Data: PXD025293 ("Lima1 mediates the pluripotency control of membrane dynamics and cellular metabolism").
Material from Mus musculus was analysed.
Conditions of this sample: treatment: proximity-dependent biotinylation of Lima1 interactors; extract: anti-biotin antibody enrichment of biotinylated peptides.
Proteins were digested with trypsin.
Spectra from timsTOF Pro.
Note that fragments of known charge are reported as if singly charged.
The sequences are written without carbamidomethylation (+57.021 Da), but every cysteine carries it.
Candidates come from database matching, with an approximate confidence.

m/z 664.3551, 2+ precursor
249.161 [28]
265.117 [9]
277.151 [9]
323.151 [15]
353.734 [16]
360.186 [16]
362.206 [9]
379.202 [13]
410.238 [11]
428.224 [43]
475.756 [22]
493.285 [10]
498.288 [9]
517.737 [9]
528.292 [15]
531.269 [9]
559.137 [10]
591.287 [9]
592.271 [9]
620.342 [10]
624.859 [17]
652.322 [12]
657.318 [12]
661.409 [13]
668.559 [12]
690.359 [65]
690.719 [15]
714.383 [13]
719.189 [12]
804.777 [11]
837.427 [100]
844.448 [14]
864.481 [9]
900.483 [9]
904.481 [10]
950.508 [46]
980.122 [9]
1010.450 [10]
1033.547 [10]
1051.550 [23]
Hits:
* LYTLFYVHGSK - secure
Modified residues: none
Formula: C65H94N14O16
Theoretical neutral mass: 1326.6972 Da
Precursor error: -1.2 ppm
Share of listed intensity explained: 57%
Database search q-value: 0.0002
Taxon: Mus musculus
Order not fixed by the main ion series: L1-Y2, Y6-V7, H8-K11
Identified fragments: 249.161 = a2; 265.117 = internal YT; 277.151 = b2; 360.186 = b3-H2O; 362.206 = internal TLF; 428.224 = y4; 475.756 = y8++; 620.342 = b5-H2O; 690.359 = y6; 837.427 = y7; 900.483 = b7; 950.508 = y8; 1033.547 = y9-H2O; 1051.550 = y9